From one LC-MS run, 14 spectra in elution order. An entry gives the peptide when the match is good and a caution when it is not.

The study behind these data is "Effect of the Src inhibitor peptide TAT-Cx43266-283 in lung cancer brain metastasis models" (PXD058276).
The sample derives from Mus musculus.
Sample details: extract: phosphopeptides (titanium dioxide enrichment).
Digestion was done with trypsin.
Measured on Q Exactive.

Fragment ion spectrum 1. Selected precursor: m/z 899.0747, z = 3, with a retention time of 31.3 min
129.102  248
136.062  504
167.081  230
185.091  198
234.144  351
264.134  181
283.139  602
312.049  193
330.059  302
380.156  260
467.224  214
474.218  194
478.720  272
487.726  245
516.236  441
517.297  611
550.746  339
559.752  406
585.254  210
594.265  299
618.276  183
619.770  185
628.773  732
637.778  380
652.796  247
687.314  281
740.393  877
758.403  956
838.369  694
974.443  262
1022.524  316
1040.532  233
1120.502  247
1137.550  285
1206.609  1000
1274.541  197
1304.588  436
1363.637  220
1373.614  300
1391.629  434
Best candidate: GAHAHSGPTSAGSSSVPSPGQPGS(ph)PSVSK
Match confidence: 85%
Elemental formula: C108H172N35O44P
Calculated monoisotopic mass: 2694.2035 Da
Source protein: Protein piccolo (Pclo, Q9QYX7)
Order not shown by the fragments: G1-H5, S6-G7, P8-A11, S14-V16, P17-S18, P19-Q21, P22-S24, P25-V27, S28-K29
Fragment assignments:
129.102  248 (y1-H2O)
136.062  504 (unknown)
167.081  230 (internal-PS-H2O)
185.091  198 (internal-PS)
234.144  351 (y2)
264.134  181 (unknown)
283.139  602 (internal-PGQ)
312.049  193 (unknown)
330.059  302 (unknown)
380.156  260 (unknown)
467.224  214 (internal-PSPGQ)
474.218  194 (b5)
478.720  272 (b11-H2O²⁺)
487.726  245 (b11²⁺)
516.236  441 (b12²⁺)
517.297  611 (y5)
550.746  339 (b13-H2O²⁺)
559.752  406 (b13²⁺)
585.254  210 (unknown)
594.265  299 (b14-H2O²⁺)
618.276  183 (b7)
619.770  185 (unknown)
628.773  732 (unknown)
637.778  380 (b15-H2O²⁺)
652.796  247 (y13²⁺)
687.314  281 (b16-H2O²⁺)
740.393  877 (y8-H3PO4)
758.403  956 (unknown)
838.369  694 (y8)
974.443  262 (b11)
1022.524  316 (y11-H3PO4)
1040.532  233 (unknown)
1120.502  247 (y11)
1137.550  285 (unknown)
1206.609  1000 (y13-H3PO4)
1274.541  197 (b15-H2O)
1304.588  436 (y13)
1363.637  220 (a16)
1373.614  300 (b16-H2O)
1391.629  434 (b16)

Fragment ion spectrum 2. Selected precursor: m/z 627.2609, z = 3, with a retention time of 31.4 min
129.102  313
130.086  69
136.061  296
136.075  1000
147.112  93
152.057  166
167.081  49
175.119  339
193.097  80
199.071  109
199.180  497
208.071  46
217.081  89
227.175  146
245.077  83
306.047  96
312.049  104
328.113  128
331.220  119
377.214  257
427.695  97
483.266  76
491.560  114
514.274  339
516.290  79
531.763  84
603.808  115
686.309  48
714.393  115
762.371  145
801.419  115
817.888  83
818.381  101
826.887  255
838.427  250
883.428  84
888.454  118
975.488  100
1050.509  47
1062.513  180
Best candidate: AGYT(ph)TDESSSSSLHTTR
Match confidence: 50%
Also possible: AGYTT(ph)DESSSSSLHTTR (confidence 30%); AGY(ph)TTDESSSSSLHTTR (confidence 15%)
Source protein: RNA-binding protein FXR2 (Fxr2, Q9WVR4)
Fragment assignments for the first candidate:
129.102  313 (unknown)
130.086  69 (unknown)
136.061  296 (unknown)
136.075  1000 (imm. Y)
147.112  93 (unknown)
152.057  166 (unknown)
167.081  49 (unknown)
175.119  339 (y1)
193.097  80 (unknown)
199.071  109 (unknown)
199.180  497 (unknown)
208.071  46 (unknown)
217.081  89 (unknown)
227.175  146 (unknown)
245.077  83 (unknown)
306.047  96 (unknown)
312.049  104 (unknown)
328.113  128 (unknown)
331.220  119 (unknown)
377.214  257 (y3)
427.695  97 (unknown)
483.266  76 (unknown)
491.560  114 (unknown)
514.274  339 (y4)
516.290  79 (unknown)
531.763  84 (y10²⁺)
603.808  115 (unknown)
686.309  48 (unknown)
714.393  115 (y6)
762.371  145 (unknown)
801.419  115 (y7)
817.888  83 (unknown)
818.381  101 (unknown)
826.887  255 (unknown)
838.427  250 (unknown)
883.428  84 (unknown)
888.454  118 (y8)
975.488  100 (y9)
1050.509  47 (unknown)
1062.513  180 (y10)

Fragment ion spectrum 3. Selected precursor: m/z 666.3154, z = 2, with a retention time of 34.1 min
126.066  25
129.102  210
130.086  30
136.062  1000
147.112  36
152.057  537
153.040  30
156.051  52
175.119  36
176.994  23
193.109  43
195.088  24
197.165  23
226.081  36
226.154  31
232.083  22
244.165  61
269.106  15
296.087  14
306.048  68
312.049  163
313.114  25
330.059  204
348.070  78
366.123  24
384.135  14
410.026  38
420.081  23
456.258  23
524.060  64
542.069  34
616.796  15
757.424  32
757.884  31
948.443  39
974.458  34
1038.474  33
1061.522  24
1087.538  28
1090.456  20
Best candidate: KLDTFQSTS(ph)PK
Match confidence: 45%
Also possible: KLDTFQS(ph)TSPK (confidence 20%); KLDTFQST(ph)SPK (confidence 15%); KLDT(ph)FQSTSPK (confidence 5%)
Source protein: ATP-dependent RNA helicase DDX24 (Ddx24, Q9ESV0)
Fragment assignments for the first candidate:
126.066  25 (unknown)
129.102  210 (y1-H2O)
130.086  30 (y1-NH3)
136.062  1000 (unknown)
147.112  36 (y1)
152.057  537 (unknown)
153.040  30 (unknown)
156.051  52 (unknown)
175.119  36 (unknown)
176.994  23 (unknown)
193.109  43 (unknown)
195.088  24 (unknown)
197.165  23 (unknown)
226.081  36 (unknown)
226.154  31 (y2-H2O)
232.083  22 (unknown)
244.165  61 (y2)
269.106  15 (unknown)
296.087  14 (unknown)
306.048  68 (unknown)
312.049  163 (unknown)
313.114  25 (unknown)
330.059  204 (unknown)
348.070  78 (unknown)
366.123  24 (unknown)
384.135  14 (unknown)
410.026  38 (unknown)
420.081  23 (unknown)
456.258  23 (unknown)
524.060  64 (unknown)
542.069  34 (unknown)
616.796  15 (unknown)
757.424  32 (unknown)
757.884  31 (unknown)
948.443  39 (unknown)
974.458  34 (unknown)
1038.474  33 (unknown)
1061.522  24 (unknown)
1087.538  28 (b10-H3PO4)
1090.456  20 (y9)

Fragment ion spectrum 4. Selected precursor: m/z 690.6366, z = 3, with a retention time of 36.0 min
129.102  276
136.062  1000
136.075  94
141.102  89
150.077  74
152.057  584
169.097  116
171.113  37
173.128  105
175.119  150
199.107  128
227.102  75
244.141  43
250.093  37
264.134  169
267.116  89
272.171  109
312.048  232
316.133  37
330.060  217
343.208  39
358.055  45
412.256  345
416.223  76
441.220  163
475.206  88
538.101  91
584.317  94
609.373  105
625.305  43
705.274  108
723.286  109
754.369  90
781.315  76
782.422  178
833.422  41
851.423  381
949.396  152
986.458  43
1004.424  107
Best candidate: RSS(ph)QPSPTTVPASDS(ph)PPAK
Match confidence: 60%
Also possible: RSSQPS(ph)PTTVPASDS(ph)PPAK (confidence 10%); RSS(ph)QPSPTTVPAS(ph)DSPPAK (confidence 10%); RS(ph)SQPSPTTVPASDS(ph)PPAK (confidence 5%)
Source protein: MAP7 domain-containing protein 1 (Map7d1, A2AJI0)
Fragment assignments for the first candidate:
129.102  276 (y1-H2O)
136.062  1000 (unknown)
136.075  94 (unknown)
141.102  89 (unknown)
150.077  74 (unknown)
152.057  584 (unknown)
169.097  116 (unknown)
171.113  37 (unknown)
173.128  105 (unknown)
175.119  150 (unknown)
199.107  128 (unknown)
227.102  75 (unknown)
244.141  43 (b2)
250.093  37 (unknown)
264.134  169 (unknown)
267.116  89 (unknown)
272.171  109 (unknown)
312.048  232 (unknown)
316.133  37 (unknown)
330.060  217 (unknown)
343.208  39 (unknown)
358.055  45 (unknown)
412.256  345 (y4)
416.223  76 (unknown)
441.220  163 (b4-H3PO4)
475.206  88 (y9²⁺)
538.101  91 (unknown)
584.317  94 (unknown)
609.373  105 (unknown)
625.305  43 (b6-H3PO4)
705.274  108 (b6-H2O)
723.286  109 (b6)
754.369  90 (y8-H3PO4)
781.315  76 (y7)
782.422  178 (unknown)
833.422  41 (unknown)
851.423  381 (y9-H3PO4)
949.396  152 (y9)
986.458  43 (unknown)
1004.424  107 (b9-H2O)

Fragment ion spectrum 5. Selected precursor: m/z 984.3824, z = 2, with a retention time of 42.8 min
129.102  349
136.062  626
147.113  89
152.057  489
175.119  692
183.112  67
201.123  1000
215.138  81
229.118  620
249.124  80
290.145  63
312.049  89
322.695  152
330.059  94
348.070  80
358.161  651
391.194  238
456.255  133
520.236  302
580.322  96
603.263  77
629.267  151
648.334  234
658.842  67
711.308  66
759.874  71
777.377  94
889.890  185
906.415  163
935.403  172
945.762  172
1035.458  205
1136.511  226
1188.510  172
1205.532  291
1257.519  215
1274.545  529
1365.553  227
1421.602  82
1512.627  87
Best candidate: DLEFC(cam)S(ph)TEEEKETDR
Match confidence: 95%
Elemental formula: C76H119N20O37PS
Calculated monoisotopic mass: 1966.7503 Da
Source protein: La-related protein 7 (Larp7, Q05CL8)
Order not shown by the fragments: D1-L2, F4-S6
Fragment assignments:
129.102  349 (unknown)
136.062  626 (unknown)
147.113  89 (unknown)
152.057  489 (unknown)
175.119  692 (y1)
183.112  67 (unknown)
201.123  1000 (a2)
215.138  81 (unknown)
229.118  620 (b2)
249.124  80 (unknown)
290.145  63 (y2)
312.049  89 (unknown)
322.695  152 (unknown)
330.059  94 (unknown)
348.070  80 (unknown)
358.161  651 (b3)
391.194  238 (y3)
456.255  133 (unknown)
520.236  302 (y4)
580.322  96 (unknown)
603.263  77 (y10-H3PO4²⁺)
629.267  151 (unknown)
648.334  234 (y5)
658.842  67 (unknown)
711.308  66 (unknown)
759.874  71 (unknown)
777.377  94 (y6)
889.890  185 (unknown)
906.415  163 (y7)
935.403  172 (unknown)
945.762  172 (unknown)
1035.458  205 (y8)
1136.511  226 (y9)
1188.510  172 (unknown)
1205.532  291 (y10-H3PO4)
1257.519  215 (unknown)
1274.545  529 (unknown)
1365.553  227 (y11-H3PO4)
1421.602  82 (unknown)
1512.627  87 (y12-H3PO4)

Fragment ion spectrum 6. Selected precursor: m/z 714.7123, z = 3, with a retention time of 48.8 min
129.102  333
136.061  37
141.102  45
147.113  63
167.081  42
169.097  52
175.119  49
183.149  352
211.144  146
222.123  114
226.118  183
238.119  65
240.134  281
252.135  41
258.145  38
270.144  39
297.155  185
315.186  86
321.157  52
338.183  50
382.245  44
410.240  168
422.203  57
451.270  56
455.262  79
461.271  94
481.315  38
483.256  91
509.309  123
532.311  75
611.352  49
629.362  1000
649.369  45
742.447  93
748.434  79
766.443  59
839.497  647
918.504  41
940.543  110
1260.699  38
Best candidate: EKPQALVTS(ph)PATPLPAGSGIK
Match confidence: 90%
Also possible: EKPQALVT(ph)SPATPLPAGSGIK (confidence 5%)
Elemental formula: C92H157N24O32P
Calculated monoisotopic mass: 2141.1133 Da
Source protein: Craniofacial development protein 1 (Cfdp1, O88271)
Order not shown by the fragments: E1-K2, P3-Q4, A5-V7, T8-A11, G17-I20
Fragment assignments for the first candidate:
129.102  333 (y1-H2O)
136.061  37 (unknown)
141.102  45 (unknown)
147.113  63 (y1)
167.081  42 (unknown)
169.097  52 (b3-H2O²⁺)
175.119  49 (unknown)
183.149  352 (internal-PL-CO)
211.144  146 (internal-PL)
222.123  114 (unknown)
226.118  183 (internal-PQ)
238.119  65 (unknown)
240.134  281 (b2-H2O)
252.135  41 (internal-PAT-H2O)
258.145  38 (b2)
270.144  39 (internal-PAT)
297.155  185 (internal-PQA)
315.186  86 (y7²⁺)
321.157  52 (unknown)
338.183  50 (unknown)
382.245  44 (unknown)
410.240  168 (internal-PQAL)
422.203  57 (unknown)
451.270  56 (unknown)
455.262  79 (a4)
461.271  94 (y5)
481.315  38 (unknown)
483.256  91 (b4)
509.309  123 (internal-PQALV)
532.311  75 (y6)
611.352  49 (y7-H2O)
629.362  1000 (y7)
649.369  45 (b6-H2O)
742.447  93 (y8)
748.434  79 (b7-H2O)
766.443  59 (b7)
839.497  647 (y9)
918.504  41 (unknown)
940.543  110 (y10)
1260.699  38 (unknown)

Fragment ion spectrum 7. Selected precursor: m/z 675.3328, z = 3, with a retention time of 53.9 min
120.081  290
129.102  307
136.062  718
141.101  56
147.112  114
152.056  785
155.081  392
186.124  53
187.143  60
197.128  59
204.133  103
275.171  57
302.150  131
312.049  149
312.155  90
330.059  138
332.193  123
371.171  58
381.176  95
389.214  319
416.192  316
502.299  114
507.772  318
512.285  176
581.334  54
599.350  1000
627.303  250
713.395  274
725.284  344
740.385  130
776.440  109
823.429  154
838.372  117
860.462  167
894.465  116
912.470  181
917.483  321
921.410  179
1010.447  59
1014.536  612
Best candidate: KS(ph)QSVDITAPGFNPLGGAGK
Match confidence: 55%
Also possible: KSQS(ph)VDITAPGFNPLGGAGK (confidence 45%)
Source protein: Oxidation resistance protein 1 (Oxr1, Q4KMM3)
Fragment assignments for the first candidate:
120.081  290 (imm. F)
129.102  307 (y1-H2O)
136.062  718 (unknown)
141.101  56 (unknown)
147.112  114 (y1)
152.056  785 (unknown)
155.081  392 (internal-PG)
186.124  53 (y2-H2O)
187.143  60 (unknown)
197.128  59 (unknown)
204.133  103 (y2)
275.171  57 (y3)
302.150  131 (internal-PGF)
312.049  149 (unknown)
312.155  90 (unknown)
330.059  138 (unknown)
332.193  123 (y4)
371.171  58 (unknown)
381.176  95 (unknown)
389.214  319 (y5)
416.192  316 (internal-PGFN)
502.299  114 (y6)
507.772  318 (y11²⁺)
512.285  176 (b5-H3PO4)
581.334  54 (unknown)
599.350  1000 (y7)
627.303  250 (b6-H3PO4)
713.395  274 (y8)
725.284  344 (b6)
740.385  130 (unknown)
776.440  109 (unknown)
823.429  154 (unknown)
838.372  117 (b7)
860.462  167 (y9)
894.465  116 (unknown)
912.470  181 (b9-H3PO4)
917.483  321 (y10)
921.410  179 (b8-H2O)
1010.447  59 (b9)
1014.536  612 (y11)

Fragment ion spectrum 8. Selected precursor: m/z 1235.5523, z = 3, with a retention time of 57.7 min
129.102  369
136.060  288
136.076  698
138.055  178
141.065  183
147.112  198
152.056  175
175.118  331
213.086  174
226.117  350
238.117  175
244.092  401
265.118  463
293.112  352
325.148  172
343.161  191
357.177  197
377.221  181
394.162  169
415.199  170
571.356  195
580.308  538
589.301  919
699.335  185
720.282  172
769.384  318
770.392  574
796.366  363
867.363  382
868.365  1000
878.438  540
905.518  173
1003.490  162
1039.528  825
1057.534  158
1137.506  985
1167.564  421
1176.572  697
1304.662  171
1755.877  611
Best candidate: YETASDAIEVIS(ph)PASS(ph)PAPPQEKPQAYQPDMVK
Match confidence: 35%
Also possible: YETAS(ph)DAIEVISPASS(ph)PAPPQEKPQAYQPDMVK (confidence 20%); YETASDAIEVIS(ph)PAS(ph)SPAPPQEKPQAYQPDMVK (confidence 10%); YETASDAIEVISPAS(ph)S(ph)PAPPQEKPQAYQPDMVK (confidence 10%)
Fragment assignments for the first candidate:
129.102  369 (y1-H2O)
136.060  288 (unknown)
136.076  698 (imm. Y)
138.055  178 (unknown)
141.065  183 (unknown)
147.112  198 (y1)
152.056  175 (unknown)
175.118  331 (unknown)
213.086  174 (unknown)
226.117  350 (unknown)
238.117  175 (y4-NH3²⁺)
244.092  401 (unknown)
265.118  463 (a2)
293.112  352 (b2)
325.148  172 (unknown)
343.161  191 (unknown)
357.177  197 (unknown)
377.221  181 (y3)
394.162  169 (b3)
415.199  170 (unknown)
571.356  195 (unknown)
580.308  538 (internal-PPQEK)
589.301  919 (y5)
699.335  185 (unknown)
720.282  172 (b7-H2O)
769.384  318 (unknown)
770.392  574 (unknown)
796.366  363 (unknown)
867.363  382 (unknown)
868.365  1000 (unknown)
878.438  540 (y15²⁺)
905.518  173 (unknown)
1003.490  162 (unknown)
1039.528  825 (unknown)
1057.534  158 (unknown)
1137.506  985 (unknown)
1167.564  421 (unknown)
1176.572  697 (y10)
1304.662  171 (y11)
1755.877  611 (y15)

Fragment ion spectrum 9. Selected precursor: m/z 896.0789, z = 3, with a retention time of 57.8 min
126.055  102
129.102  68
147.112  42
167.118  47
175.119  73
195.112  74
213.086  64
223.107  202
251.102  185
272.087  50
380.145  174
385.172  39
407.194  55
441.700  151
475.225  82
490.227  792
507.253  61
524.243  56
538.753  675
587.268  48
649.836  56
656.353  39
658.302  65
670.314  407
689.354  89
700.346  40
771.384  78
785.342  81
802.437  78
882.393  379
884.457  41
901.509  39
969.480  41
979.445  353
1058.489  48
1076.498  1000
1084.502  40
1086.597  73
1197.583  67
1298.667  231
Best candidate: S(ph)SSTGNLLDKDDLALPPPDYGTSSR
Match confidence: 30%
Also possible: SS(ph)STGNLLDKDDLALPPPDYGTSSR (confidence 25%); SSS(ph)TGNLLDKDDLALPPPDYGTSSR (confidence 20%); SSST(ph)GNLLDKDDLALPPPDYGTSSR (confidence 10%)
Source protein: BAR/IMD domain-containing adapter protein 2 (Baiap2, Q8BKX1)
Fragment assignments for the first candidate:
126.055  102 (unknown)
129.102  68 (unknown)
147.112  42 (unknown)
167.118  47 (internal-PP-CO)
175.119  73 (y1)
195.112  74 (internal-PP)
213.086  64 (internal-PD)
223.107  202 (unknown)
251.102  185 (unknown)
272.087  50 (unknown)
380.145  174 (unknown)
385.172  39 (unknown)
407.194  55 (internal-PPPD)
441.700  151 (y8²⁺)
475.225  82 (unknown)
490.227  792 (y9²⁺)
507.253  61 (y5)
524.243  56 (unknown)
538.753  675 (y10²⁺)
587.268  48 (unknown)
649.836  56 (unknown)
656.353  39 (unknown)
658.302  65 (unknown)
670.314  407 (y6)
689.354  89 (unknown)
700.346  40 (unknown)
771.384  78 (unknown)
785.342  81 (y7)
802.437  78 (unknown)
882.393  379 (y8)
884.457  41 (unknown)
901.509  39 (unknown)
969.480  41 (unknown)
979.445  353 (y9)
1058.489  48 (y10-H2O)
1076.498  1000 (y10)
1084.502  40 (unknown)
1086.597  73 (unknown)
1197.583  67 (unknown)
1298.667  231 (unknown)

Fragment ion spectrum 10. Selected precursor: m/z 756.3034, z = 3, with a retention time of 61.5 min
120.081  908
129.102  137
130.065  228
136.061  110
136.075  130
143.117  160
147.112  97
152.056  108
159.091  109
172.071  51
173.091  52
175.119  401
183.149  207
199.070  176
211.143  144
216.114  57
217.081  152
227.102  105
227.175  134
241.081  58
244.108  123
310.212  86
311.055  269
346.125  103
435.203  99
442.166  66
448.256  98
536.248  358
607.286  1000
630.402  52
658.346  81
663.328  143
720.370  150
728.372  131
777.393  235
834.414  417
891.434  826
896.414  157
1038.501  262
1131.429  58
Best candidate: GWSESEQS(ph)EEFGGGIATMER
Match confidence: 35%
Also possible: GWS(ph)ESEQSEEFGGGIATMER (confidence 30%); GWSES(ph)EQSEEFGGGIATMER (confidence 30%)
Source protein: LIM domain and actin-binding protein 1 (Lima1, Q9ERG0)
Fragment assignments for the first candidate:
120.081  908 (imm. F)
129.102  137 (unknown)
130.065  228 (unknown)
136.061  110 (unknown)
136.075  130 (unknown)
143.117  160 (unknown)
147.112  97 (unknown)
152.056  108 (unknown)
159.091  109 (imm. W)
172.071  51 (internal-GGG)
173.091  52 (internal-AT)
175.119  401 (y1)
183.149  207 (unknown)
199.070  176 (internal-SE-H2O)
211.143  144 (unknown)
216.114  57 (a2)
217.081  152 (internal-SE)
227.102  105 (unknown)
227.175  134 (unknown)
241.081  58 (unknown)
244.108  123 (b2)
310.212  86 (unknown)
311.055  269 (unknown)
346.125  103 (internal-ESE)
435.203  99 (y3)
442.166  66 (unknown)
448.256  98 (unknown)
536.248  358 (y4)
607.286  1000 (y5)
630.402  52 (unknown)
658.346  81 (unknown)
663.328  143 (unknown)
720.370  150 (y6)
728.372  131 (unknown)
777.393  235 (y7)
834.414  417 (y8)
891.434  826 (y9)
896.414  157 (unknown)
1038.501  262 (y10)
1131.429  58 (b10-H3PO4)

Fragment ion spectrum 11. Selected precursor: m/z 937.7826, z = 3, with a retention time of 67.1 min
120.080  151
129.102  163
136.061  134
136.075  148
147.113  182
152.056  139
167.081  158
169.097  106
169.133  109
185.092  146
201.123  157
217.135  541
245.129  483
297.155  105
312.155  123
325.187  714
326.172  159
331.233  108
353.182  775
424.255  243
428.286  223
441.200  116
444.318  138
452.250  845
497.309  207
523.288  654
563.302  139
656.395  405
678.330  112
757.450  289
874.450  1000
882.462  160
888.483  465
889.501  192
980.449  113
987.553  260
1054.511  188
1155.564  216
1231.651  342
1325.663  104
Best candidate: VSTTTDSPVSPAQAAS(ph)PFIPVDELSSK
Match confidence: 40%
Also possible: VSTTTDS(ph)PVSPAQAASPFIPVDELSSK (confidence 5%); VSTTTDSPVS(ph)PAQAASPFIPVDELSSK (confidence 5%)
Fragment assignments for the first candidate:
120.080  151 (imm. F)
129.102  163 (y1-H2O)
136.061  134 (unknown)
136.075  148 (unknown)
147.113  182 (y1)
152.056  139 (unknown)
167.081  158 (unknown)
169.097  106 (b2-H2O)
169.133  109 (unknown)
185.092  146 (unknown)
201.123  157 (unknown)
217.135  541 (unknown)
245.129  483 (unknown)
297.155  105 (internal-PAQ)
312.155  123 (internal-PVD)
325.187  714 (unknown)
326.172  159 (unknown)
331.233  108 (unknown)
353.182  775 (unknown)
424.255  243 (unknown)
428.286  223 (unknown)
441.200  116 (internal-PVDE)
444.318  138 (unknown)
452.250  845 (internal-PVSPA)
497.309  207 (unknown)
523.288  654 (unknown)
563.302  139 (y5)
656.395  405 (unknown)
678.330  112 (y6)
757.450  289 (unknown)
874.450  1000 (y8)
882.462  160 (unknown)
888.483  465 (unknown)
889.501  192 (unknown)
980.449  113 (unknown)
987.553  260 (unknown)
1054.511  188 (b11-H2O)
1155.564  216 (unknown)
1231.651  342 (y11)
1325.663  104 (unknown)

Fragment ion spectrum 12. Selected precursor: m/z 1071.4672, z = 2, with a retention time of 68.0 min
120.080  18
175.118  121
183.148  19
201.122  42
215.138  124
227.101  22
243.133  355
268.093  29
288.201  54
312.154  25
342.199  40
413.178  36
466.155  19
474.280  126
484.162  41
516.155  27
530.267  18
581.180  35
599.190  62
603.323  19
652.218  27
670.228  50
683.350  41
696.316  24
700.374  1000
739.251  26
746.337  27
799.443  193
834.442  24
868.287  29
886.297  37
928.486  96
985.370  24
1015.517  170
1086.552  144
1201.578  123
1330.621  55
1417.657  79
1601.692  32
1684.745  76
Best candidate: LEVTS(ph)DSEDASEVPEWLR
Match confidence: 80%
Also possible: LEVT(ph)SDSEDASEVPEWLR (confidence 15%)
Source protein: Kinesin family member 13B (Kif13b, A0A286YCV9)
Fragment assignments for the first candidate:
120.080  18 (unknown)
175.118  121 (y1)
183.148  19 (unknown)
201.122  42 (internal-VT)
215.138  124 (a2)
227.101  22 (internal-PE)
243.133  355 (b2)
268.093  29 (unknown)
288.201  54 (y2)
312.154  25 (unknown)
342.199  40 (b3)
413.178  36 (internal-PEW)
466.155  19 (unknown)
474.280  126 (y3)
484.162  41 (unknown)
516.155  27 (unknown)
530.267  18 (unknown)
581.180  35 (unknown)
599.190  62 (unknown)
603.323  19 (y4)
652.218  27 (unknown)
670.228  50 (unknown)
683.350  41 (y5-NH3)
696.316  24 (unknown)
700.374  1000 (y5)
739.251  26 (unknown)
746.337  27 (unknown)
799.443  193 (y6)
834.442  24 (unknown)
868.287  29 (unknown)
886.297  37 (unknown)
928.486  96 (y7)
985.370  24 (unknown)
1015.517  170 (y8)
1086.552  144 (y9)
1201.578  123 (y10)
1330.621  55 (y11)
1417.657  79 (y12)
1601.692  32 (y14-H3PO4)
1684.745  76 (unknown)

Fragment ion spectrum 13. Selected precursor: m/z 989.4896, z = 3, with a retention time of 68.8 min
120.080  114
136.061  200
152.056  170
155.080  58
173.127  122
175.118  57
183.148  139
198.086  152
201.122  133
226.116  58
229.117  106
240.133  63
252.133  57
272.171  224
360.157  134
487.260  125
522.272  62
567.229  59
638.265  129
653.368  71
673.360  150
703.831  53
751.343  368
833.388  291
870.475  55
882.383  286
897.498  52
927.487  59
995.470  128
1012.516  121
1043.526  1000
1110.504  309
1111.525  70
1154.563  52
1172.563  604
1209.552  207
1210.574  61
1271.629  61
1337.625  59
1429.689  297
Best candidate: RGS(ph)SVALMLDVQSLGTVEPIC(cam)SVNTPR
Match confidence: 60%
Also possible: RGSS(ph)VALMLDVQSLGTVEPIC(cam)SVNTPR (confidence 40%)
Source protein: Tyrosine-protein phosphatase non-receptor type 7 (Ptpn7, Q8BUM3)
Fragment assignments for the first candidate:
120.080  114 (unknown)
136.061  200 (unknown)
152.056  170 (unknown)
155.080  58 (unknown)
173.127  122 (internal-SL-CO)
175.118  57 (y1)
183.148  139 (unknown)
198.086  152 (unknown)
201.122  133 (internal-SL)
226.116  58 (unknown)
229.117  106 (internal-LD)
240.133  63 (unknown)
252.133  57 (unknown)
272.171  224 (y2)
360.157  134 (internal-MLD)
487.260  125 (y4)
522.272  62 (y9²⁺)
567.229  59 (b5)
638.265  129 (b6)
653.368  71 (b7-H3PO4)
673.360  150 (y6)
703.831  53 (b13-H2O²⁺)
751.343  368 (b7)
833.388  291 (y7)
870.475  55 (unknown)
882.383  286 (b8)
897.498  52 (b9-H3PO4)
927.487  59 (unknown)
995.470  128 (b9)
1012.516  121 (b10-H3PO4)
1043.526  1000 (y9)
1110.504  309 (b10)
1111.525  70 (unknown)
1154.563  52 (y10-H2O)
1172.563  604 (y10)
1209.552  207 (b11)
1210.574  61 (unknown)
1271.629  61 (y11)
1337.625  59 (b12)
1429.689  297 (y13)

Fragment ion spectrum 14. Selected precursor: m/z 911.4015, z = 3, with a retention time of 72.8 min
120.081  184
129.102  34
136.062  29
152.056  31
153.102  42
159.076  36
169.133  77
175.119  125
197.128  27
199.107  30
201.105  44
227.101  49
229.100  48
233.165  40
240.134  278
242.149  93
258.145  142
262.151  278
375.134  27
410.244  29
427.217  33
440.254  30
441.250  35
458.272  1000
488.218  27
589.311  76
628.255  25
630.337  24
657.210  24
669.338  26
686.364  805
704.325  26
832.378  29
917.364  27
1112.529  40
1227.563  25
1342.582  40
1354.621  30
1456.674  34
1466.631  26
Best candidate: ASVLQMDSSIFLDDDS(ph)NQPMPVSR
Match confidence: 98%
Elemental formula: C111H179N30O44PS2
Calculated monoisotopic mass: 2731.1870 Da
Order not shown by the fragments: A1-S2, L4-S8, S9-Q18, P21-V22
Fragment assignments:
120.081  184 (imm. F)
129.102  34 (unknown)
136.062  29 (unknown)
152.056  31 (unknown)
153.102  42 (unknown)
159.076  36 (b2)
169.133  77 (internal-PV-CO)
175.119  125 (y1)
197.128  27 (internal-PV)
199.107  30 (unknown)
201.105  44 (internal-PM-CO)
227.101  49 (unknown)
229.100  48 (internal-PM)
233.165  40 (unknown)
240.134  278 (b3-H2O)
242.149  93 (internal-LQ)
258.145  142 (b3)
262.151  278 (y2)
375.134  27 (internal-QMD)
410.244  29 (unknown)
427.217  33 (unknown)
440.254  30 (unknown)
441.250  35 (unknown)
458.272  1000 (y4)
488.218  27 (internal-LQMD)
589.311  76 (y5)
628.255  25 (unknown)
630.337  24 (unknown)
657.210  24 (unknown)
669.338  26 (y6-NH3)
686.364  805 (y6)
704.325  26 (unknown)
832.378  29 (b8)
917.364  27 (unknown)
1112.529  40 (unknown)
1227.563  25 (unknown)
1342.582  40 (unknown)
1354.621  30 (unknown)
1456.674  34 (unknown)
1466.631  26 (unknown)